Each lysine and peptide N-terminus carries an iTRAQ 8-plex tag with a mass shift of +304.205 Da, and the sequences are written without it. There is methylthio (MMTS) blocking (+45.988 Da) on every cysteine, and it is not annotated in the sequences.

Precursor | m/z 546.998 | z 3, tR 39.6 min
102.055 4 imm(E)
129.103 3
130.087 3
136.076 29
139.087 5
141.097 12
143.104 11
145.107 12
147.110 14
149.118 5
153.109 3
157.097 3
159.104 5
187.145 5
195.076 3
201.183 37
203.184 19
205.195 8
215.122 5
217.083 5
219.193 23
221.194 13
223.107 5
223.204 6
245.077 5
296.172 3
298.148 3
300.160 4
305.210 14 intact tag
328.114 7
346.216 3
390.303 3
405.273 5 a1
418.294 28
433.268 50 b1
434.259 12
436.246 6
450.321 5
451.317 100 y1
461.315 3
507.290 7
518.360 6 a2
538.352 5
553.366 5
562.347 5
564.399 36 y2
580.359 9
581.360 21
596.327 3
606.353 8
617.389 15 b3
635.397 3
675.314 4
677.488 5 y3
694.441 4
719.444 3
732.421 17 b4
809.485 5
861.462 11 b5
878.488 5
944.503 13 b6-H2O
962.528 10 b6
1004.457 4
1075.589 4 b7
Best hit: QLADETLLK - firm
Molecular formula: C59[13C]14H127N17[15N]2O22
Theoretical neutral mass: 1637.9813 Da
Share of listed intensity explained: 42%
Bonds covered: 7 of 8
Protein match: Lamin-B1 (LMNB1, P20700)
Protein positions: 183-191
Observed mass: 1637.972 Da
Order not shown by the fragments: L2-A3

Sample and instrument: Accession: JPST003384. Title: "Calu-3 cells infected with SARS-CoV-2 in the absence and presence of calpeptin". This one is from Homo sapiens. Digested with trypsin. The instrument used was TripleTOF 5600.